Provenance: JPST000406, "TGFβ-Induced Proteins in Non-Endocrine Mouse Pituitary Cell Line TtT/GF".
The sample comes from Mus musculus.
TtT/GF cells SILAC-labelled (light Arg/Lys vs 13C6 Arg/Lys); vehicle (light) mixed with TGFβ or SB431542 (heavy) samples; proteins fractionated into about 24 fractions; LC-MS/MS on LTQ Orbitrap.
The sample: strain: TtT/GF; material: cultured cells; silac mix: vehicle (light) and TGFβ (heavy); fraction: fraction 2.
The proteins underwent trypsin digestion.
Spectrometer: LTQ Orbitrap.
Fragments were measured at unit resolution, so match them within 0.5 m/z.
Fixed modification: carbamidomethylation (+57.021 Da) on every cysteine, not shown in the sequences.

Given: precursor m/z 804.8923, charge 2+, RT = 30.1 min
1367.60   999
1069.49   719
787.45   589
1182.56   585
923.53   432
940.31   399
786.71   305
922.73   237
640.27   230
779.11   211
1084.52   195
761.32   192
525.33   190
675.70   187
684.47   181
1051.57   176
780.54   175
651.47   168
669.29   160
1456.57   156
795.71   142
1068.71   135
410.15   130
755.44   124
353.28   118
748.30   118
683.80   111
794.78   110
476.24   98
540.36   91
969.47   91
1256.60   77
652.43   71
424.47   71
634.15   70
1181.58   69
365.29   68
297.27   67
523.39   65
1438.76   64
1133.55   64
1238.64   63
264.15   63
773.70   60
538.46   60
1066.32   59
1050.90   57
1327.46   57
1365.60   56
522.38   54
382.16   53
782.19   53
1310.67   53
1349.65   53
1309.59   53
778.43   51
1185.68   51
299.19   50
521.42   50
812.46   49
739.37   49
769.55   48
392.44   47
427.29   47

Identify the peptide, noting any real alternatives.
LQGQLEQGDDTAAEK(+6)
Certainty: almost certain
Close rivals: none

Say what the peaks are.
1367.60 [y13] | 1069.49 [y10] | 1182.56 [y11] | 940.31 [y9] | 640.27 [y6] | 1084.52 [b10] | 525.33 [y5] | 684.47 [y13²⁺] | 1051.57 [y10-H2O] | 780.54 [b7-NH3] | 651.47 [b6-H2O] | 669.29 [b6] | 1456.57 [b14] | 795.71 [precursor-H2O²⁺] | 410.15 [b4-NH3] | 755.44 [y7] | 353.28 [y3] | 748.30 [y14²⁺] | 540.36 [b5] | 969.47 [b9] | 1256.60 [b12] | 424.47 [y4] | 523.39 [b5-NH3] | 1438.76 [b14-H2O] | 1238.64 [b12-H2O] | 264.15 [y2-H2O] | 1327.46 [b13] | 522.38 [b5-H2O] | 1349.65 [y13-H2O] | 1309.59 [b13-H2O] | 1185.68 [b11] | 299.19 [b3] | 812.46 [y8] | 427.29 [b4]

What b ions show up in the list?
b3, b4, b5, b6, b9, b10, b11, b12, b13 and b14.

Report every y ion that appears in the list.
y3, y4, y5, y6, y7, y8, y9, y10, y11, y13 and y14.

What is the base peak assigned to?
The peak at m/z 1367.60 belongs to y13, i.e. the last 13 residues (GQLEQGDDTAAEK), charge 1+.

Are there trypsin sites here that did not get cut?
None were missed.